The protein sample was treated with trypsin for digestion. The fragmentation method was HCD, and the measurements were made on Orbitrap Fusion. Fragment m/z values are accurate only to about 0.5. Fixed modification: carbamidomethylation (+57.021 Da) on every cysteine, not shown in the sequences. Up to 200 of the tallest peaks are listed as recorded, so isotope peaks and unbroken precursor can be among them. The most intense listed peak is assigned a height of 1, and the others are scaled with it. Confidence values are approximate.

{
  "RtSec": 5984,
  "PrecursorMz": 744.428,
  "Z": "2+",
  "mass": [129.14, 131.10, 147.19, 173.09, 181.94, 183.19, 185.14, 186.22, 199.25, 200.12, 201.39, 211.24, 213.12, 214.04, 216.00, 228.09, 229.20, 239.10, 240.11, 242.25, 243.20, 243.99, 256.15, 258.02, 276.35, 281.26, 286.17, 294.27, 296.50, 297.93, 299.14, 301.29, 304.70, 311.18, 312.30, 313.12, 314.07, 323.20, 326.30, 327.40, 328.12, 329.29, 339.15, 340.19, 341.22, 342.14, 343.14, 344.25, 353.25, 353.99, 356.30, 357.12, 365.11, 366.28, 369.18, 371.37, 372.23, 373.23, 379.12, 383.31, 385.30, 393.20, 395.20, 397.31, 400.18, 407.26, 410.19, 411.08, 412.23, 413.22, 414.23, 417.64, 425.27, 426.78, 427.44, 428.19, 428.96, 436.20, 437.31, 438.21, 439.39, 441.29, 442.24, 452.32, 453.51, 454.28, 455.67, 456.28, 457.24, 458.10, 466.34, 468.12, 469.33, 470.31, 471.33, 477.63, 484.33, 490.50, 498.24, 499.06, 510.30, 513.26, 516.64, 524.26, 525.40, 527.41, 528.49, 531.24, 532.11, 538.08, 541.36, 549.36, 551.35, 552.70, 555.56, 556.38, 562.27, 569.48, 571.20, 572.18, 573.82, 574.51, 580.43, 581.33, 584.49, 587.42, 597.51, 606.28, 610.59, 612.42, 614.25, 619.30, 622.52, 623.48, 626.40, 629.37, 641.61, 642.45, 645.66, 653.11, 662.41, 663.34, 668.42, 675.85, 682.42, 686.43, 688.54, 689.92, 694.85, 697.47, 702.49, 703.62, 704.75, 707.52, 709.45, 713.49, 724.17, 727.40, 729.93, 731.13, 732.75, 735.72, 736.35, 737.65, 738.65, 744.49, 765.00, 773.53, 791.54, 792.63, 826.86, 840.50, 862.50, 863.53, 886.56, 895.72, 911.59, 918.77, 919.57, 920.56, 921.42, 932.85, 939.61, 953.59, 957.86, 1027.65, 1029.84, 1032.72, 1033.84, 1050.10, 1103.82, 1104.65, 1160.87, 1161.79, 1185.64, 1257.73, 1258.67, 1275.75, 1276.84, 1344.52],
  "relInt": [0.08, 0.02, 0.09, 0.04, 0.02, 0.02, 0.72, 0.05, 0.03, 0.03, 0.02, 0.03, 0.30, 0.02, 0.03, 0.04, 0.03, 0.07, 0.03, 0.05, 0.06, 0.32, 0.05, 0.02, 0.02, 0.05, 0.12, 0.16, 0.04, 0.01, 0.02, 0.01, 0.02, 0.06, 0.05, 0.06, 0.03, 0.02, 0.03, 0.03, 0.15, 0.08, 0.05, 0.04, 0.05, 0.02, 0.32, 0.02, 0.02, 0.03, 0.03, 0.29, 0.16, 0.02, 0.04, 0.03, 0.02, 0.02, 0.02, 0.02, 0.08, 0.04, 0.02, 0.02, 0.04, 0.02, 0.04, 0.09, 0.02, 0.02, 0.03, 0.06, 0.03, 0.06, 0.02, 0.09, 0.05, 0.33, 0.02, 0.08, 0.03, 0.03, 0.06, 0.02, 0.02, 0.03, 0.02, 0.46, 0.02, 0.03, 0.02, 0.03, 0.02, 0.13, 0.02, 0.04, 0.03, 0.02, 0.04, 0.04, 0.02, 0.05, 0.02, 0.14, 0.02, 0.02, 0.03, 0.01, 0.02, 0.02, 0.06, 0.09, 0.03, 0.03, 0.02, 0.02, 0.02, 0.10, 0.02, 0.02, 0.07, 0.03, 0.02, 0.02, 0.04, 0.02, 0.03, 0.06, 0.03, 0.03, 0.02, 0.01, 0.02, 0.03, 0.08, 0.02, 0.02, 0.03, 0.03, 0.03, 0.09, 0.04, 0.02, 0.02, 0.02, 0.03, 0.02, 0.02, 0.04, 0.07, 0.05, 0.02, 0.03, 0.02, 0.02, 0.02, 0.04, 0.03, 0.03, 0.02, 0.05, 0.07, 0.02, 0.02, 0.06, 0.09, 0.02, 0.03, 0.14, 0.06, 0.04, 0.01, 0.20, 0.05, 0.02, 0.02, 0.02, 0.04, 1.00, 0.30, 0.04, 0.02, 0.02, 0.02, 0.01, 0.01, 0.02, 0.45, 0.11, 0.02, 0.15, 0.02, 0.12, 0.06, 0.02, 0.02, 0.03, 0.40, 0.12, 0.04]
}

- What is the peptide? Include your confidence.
  VLDGALGAELIAAFK
Estimated confidence: 99%

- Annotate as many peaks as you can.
    147.19 y1
  185.14 a2
  213.12 b2
  294.27 y2
  328.12 b3
  357.12 a4
  365.11 y3
  366.28 y3 isotope
  385.30 b4
  428.19 a5
  436.20 y4
  437.31 y4 isotope
  438.21 b5-H2O
  439.39 b5-H2O isotope
  456.28 b5
  457.24 b5 isotope
  541.36 a6
  549.36 y5
  551.35 b6-H2O
  569.48 b6
  626.40 b7
  662.41 y6
  663.34 y6 isotope
  697.47 b8
  773.53 y7-H2O
  791.54 y7
  792.63 y7 isotope
  862.50 y8
  863.53 y8 isotope
  919.57 y9
  920.56 y9 isotope
  1032.72 y10
  1033.84 y10 isotope
  1103.82 y11
  1104.65 y11 isotope
  1160.87 y12
  1161.79 y12 isotope
  1257.73 y13-H2O
  1275.75 y13
  1276.84 y13 isotope

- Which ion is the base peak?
  At m/z 919.57: y9, corresponding to the last 9 residues (GAELIAAFK), charge 1+.

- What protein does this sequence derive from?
  Acetyltransferase component of pyruvate dehydrogenase complex (pdhC, Q8KTE7), residues 445 to 459; the same sequence is also encoded elsewhere (other genes: 2).